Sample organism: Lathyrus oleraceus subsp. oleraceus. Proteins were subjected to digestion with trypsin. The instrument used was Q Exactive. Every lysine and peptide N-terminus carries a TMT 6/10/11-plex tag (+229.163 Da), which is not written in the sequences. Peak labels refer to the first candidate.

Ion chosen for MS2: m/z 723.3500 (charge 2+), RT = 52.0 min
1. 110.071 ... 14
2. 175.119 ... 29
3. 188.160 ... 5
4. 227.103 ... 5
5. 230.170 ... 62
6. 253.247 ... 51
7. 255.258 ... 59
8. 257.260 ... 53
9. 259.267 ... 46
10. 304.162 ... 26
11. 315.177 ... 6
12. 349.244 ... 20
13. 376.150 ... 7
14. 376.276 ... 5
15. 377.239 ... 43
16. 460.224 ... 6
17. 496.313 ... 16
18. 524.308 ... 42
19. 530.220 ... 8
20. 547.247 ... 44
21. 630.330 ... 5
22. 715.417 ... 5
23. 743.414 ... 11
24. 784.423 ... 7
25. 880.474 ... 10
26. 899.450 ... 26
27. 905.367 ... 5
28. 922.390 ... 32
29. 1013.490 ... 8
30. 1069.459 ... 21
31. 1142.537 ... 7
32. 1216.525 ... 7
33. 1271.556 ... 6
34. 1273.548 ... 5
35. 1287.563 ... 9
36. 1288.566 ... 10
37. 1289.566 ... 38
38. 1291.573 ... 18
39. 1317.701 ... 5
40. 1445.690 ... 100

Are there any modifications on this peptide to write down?
Negative.

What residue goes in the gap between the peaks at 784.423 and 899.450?
Peak-to-peak difference 115.027; matches aspartate (D), residue mass 115.027.

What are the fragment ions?
  175.119 y1
  304.162 y2
  547.247 y4
  922.390 y7
  1069.459 y8
  377.239 b1
  524.308 b2
  784.423 b4
  899.450 b5
  1013.490 b6
  1142.537 b7
  530.220 y4-NH3
  905.367 y7-NH3
  349.244 a1
  496.313 a2
  1445.690 p
  376.150 int(PYD)
  230.170 tag ion

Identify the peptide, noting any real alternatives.
FFPYDNEER
Confidence: confident
Competing matches: none

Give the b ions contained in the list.
b1, b2, b4, b5, b6 and b7.

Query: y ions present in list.
y1, y2, y4, y7 and y8.